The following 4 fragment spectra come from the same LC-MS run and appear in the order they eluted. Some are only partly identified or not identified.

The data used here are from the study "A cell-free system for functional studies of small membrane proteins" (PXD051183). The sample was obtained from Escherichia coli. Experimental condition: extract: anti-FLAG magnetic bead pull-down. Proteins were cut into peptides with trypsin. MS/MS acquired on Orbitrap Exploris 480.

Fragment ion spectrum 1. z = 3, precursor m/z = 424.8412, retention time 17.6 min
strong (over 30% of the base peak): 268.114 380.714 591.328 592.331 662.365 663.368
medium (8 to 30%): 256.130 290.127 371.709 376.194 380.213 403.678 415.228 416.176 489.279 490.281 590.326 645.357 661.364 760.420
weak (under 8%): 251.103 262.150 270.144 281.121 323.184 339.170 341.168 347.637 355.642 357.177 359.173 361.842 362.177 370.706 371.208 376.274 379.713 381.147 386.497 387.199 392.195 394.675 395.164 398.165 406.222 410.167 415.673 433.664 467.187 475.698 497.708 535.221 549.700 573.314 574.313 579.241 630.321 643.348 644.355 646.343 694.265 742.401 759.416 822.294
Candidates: none found
Measured neutral mass: 1271.502 Da

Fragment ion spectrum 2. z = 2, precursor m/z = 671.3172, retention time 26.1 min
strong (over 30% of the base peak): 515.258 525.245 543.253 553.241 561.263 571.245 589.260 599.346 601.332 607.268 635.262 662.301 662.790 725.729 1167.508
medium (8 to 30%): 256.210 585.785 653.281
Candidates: unknown
Measured neutral mass: 1340.620 Da

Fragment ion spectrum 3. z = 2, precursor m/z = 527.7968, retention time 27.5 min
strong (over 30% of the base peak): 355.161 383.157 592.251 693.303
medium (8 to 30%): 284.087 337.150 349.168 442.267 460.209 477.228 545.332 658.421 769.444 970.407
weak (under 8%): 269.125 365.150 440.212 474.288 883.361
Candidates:
* NGPQLADLVK: 95%
PTMs: none | Formula: C46H79N13O15 | Precursor error: -2.7 ppm | From protein: Glutamate--tRNA ligase (gltX, Q8XBN2) | Measured neutral mass: 1053.579 Da | Residues whose order the peaks leave open: N1-G2, D7-K10
Fragment annotation: 269.125 (b3) | 442.267 (y8^2) | 474.288 (y4) | 545.332 (y5) | 658.421 (y6) | 769.444 (y7-17)

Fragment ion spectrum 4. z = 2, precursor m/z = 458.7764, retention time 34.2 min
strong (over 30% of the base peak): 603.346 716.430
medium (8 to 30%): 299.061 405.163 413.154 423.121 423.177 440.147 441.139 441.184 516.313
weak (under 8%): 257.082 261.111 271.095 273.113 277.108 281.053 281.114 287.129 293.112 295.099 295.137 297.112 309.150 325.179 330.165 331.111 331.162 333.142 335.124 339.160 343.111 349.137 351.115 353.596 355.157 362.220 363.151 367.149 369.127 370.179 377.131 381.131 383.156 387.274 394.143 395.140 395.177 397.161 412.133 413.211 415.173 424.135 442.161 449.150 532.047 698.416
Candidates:
* SILSELVR: 75%
Measured neutral mass: 915.538 Da
Fragment annotation: 330.165 (int. LSE) | 387.274 (y3) | 516.313 (y4) | 603.346 (y5) | 698.416 (y6-18) | 716.430 (y6)